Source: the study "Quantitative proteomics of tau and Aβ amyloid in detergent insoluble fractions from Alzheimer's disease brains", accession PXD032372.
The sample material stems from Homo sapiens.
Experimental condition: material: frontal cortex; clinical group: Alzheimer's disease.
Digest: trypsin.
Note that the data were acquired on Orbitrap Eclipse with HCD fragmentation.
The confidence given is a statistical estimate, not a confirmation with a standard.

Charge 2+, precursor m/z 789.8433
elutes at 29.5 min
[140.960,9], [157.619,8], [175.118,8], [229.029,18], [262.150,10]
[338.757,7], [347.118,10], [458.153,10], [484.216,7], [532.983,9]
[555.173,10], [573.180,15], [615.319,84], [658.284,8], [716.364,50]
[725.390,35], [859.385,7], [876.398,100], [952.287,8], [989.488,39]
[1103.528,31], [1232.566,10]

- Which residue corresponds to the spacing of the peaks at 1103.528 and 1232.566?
  Taking the difference yields 129.038, in agreement with glutamate (E), residue mass 129.043.

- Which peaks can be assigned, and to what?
  y1 at 175.118 | y2 at 262.150 | b4 at 347.118 | b5-18 at 458.153 | b6-17 at 573.180 | y5 at 615.319 | y6 at 716.364 | y7 at 876.398 | y8 at 989.488 | y9 at 1103.528 | y10 at 1232.566

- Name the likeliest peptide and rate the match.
  SDGSENLC(+57.02)TPQQSR
P(correct): 99%

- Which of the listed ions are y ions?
  y1, y2, y5, y6, y7, y8, y9 and y10.

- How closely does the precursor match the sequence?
  Calc. m/z 789.8443, error -1.2 ppm.